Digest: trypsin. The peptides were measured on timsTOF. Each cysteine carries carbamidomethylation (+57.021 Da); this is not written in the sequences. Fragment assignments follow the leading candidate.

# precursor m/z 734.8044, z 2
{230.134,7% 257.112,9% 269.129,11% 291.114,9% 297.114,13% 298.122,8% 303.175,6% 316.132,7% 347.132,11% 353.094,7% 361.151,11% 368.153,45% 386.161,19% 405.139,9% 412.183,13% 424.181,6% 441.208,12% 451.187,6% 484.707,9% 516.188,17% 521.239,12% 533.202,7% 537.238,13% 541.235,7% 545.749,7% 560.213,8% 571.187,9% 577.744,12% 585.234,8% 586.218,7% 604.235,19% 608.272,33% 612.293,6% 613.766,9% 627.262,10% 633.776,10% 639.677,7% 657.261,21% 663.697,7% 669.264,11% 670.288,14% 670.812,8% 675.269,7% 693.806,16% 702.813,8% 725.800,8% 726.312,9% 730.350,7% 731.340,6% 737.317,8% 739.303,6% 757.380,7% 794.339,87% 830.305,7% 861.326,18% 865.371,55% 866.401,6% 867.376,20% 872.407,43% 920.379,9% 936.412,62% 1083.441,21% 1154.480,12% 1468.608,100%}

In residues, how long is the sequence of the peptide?
A total of 15 residues.

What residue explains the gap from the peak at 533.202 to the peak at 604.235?
Delta = 71.033; match: alanine (A) (residue mass 71.037).

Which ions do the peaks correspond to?
303.175 (y2), 521.239 (y4), 608.272 (y5), 737.317 (y6), 794.339 (y7), 865.371 (y8), 936.412 (y9), 1083.441 (y10), 1154.480 (y11), 577.744 (y11++), 670.288 (y14++), 386.161 (b5), 533.202 (b6), 604.235 (b7), 675.269 (b8), 861.326 (b10), 424.181 (y8-H2O++), 872.407 (y9-CH4SO), 545.749 (y11-CH4SO++), 297.114 (b4-H2O), 368.153 (b5-H2O), 586.218 (b7-H2O), 657.261 (b8-H2O), 725.800 (p-H2O++), 1468.608 (p), 347.132 (internal M[Oxidation]AQ), 361.151 (internal AAM[Oxidation]A)

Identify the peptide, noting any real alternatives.
EGGAAM[Oxidation]AAGESM[Oxidation]AQR
Match probability: 99%

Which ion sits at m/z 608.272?
Ion y5 is the peak at m/z 608.272: the last 5 residues (SMAQR), charge 1+.

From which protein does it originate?
Oligoribonuclease, mitochondrial (REXO2, A2VE52), residues 28 to 42.

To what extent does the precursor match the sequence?
The error is -9.5 ppm, given a calculated m/z of 734.8114.

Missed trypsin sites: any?
There are none.